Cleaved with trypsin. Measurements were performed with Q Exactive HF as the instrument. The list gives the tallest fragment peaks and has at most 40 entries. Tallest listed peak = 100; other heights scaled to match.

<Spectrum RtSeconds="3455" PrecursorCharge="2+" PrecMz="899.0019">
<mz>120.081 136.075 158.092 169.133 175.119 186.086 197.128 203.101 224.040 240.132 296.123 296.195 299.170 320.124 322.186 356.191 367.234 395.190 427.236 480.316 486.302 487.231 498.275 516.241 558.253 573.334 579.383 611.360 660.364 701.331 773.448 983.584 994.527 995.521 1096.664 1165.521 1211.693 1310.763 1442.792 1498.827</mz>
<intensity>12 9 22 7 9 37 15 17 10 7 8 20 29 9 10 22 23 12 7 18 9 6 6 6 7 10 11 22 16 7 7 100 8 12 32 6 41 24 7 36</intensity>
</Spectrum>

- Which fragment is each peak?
  158.09: a2 | 175.12: y1 | 186.09: b2 | 299.17: b3 | 356.19: b4 | 486.30: y4 | 487.23: b5 | 573.33: y5 | 660.36: y6 | 701.33: b7 | 773.45: y7 | 983.58: y9 | 1096.66: y10 | 1211.69: y11 | 1310.76: y12 | 1498.83: y14

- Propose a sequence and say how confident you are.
  - NAIGMVDLPLLSSPTLR [99%]

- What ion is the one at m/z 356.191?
  m/z 356.191, ion b4, the first 4 residues (NAIG), charge 1+.

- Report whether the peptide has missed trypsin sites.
  It has none.

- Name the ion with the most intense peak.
  It is y9 at m/z 983.584: the last 9 residues (PLLSSPTLR), charge 1+.

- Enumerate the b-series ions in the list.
  b2, b3, b4, b5 and b7.